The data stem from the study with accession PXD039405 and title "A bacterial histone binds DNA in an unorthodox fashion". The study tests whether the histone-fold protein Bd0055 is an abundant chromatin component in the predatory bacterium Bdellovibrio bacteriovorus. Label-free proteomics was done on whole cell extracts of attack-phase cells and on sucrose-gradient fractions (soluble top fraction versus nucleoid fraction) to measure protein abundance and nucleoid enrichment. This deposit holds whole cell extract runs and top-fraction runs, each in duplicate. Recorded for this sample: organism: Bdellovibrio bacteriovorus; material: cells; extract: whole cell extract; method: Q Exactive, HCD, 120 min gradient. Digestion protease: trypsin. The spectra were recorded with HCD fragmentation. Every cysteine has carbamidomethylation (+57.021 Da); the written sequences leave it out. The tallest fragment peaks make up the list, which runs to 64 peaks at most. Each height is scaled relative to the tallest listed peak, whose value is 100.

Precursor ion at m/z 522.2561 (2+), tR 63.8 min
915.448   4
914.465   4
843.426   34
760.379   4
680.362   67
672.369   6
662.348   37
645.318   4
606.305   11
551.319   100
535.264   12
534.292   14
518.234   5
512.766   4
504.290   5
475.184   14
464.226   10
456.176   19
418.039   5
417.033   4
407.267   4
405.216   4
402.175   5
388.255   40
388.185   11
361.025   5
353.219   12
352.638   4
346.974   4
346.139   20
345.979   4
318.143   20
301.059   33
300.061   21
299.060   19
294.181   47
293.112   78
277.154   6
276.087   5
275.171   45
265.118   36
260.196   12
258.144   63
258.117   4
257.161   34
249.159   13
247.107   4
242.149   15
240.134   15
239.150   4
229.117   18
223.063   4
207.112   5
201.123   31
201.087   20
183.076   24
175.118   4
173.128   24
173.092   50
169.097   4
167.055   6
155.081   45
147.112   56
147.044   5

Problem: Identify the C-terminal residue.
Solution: Lysine, written K.

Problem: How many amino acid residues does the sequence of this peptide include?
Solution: 8 amino acid residues.

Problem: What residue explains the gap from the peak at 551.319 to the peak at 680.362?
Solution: The gap equals 129.043 and corresponds to glutamate (E), which has a residue mass of 129.043.

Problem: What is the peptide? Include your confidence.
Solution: EAYEYLQK
Conf.: 0.99

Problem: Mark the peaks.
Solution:
147.112: y1
173.092: a2
183.076: b2-H2O
201.087: b2
242.149: int(LQ)
249.159: int(YL-CO)
257.161: y2-H2O
258.144: y2-NH3
265.118: int(YE-CO)
275.171: y2
277.154: int(YL)
293.112: int(YE)
346.139: b3-H2O
388.255: y3
405.216: int(YLQ)
456.176: int(YEY)
475.184: b4-H2O
534.292: y4-NH3
551.319: y4
662.348: y5-H2O
680.362: y5
843.426: y6
914.465: y7

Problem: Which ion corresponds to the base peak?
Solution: m/z 551.319 corresponds to y4, i.e. the last 4 residues (YLQK), charge 1+.

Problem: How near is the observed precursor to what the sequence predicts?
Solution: theoretical_mz=522.2558; error=+0.5 ppm.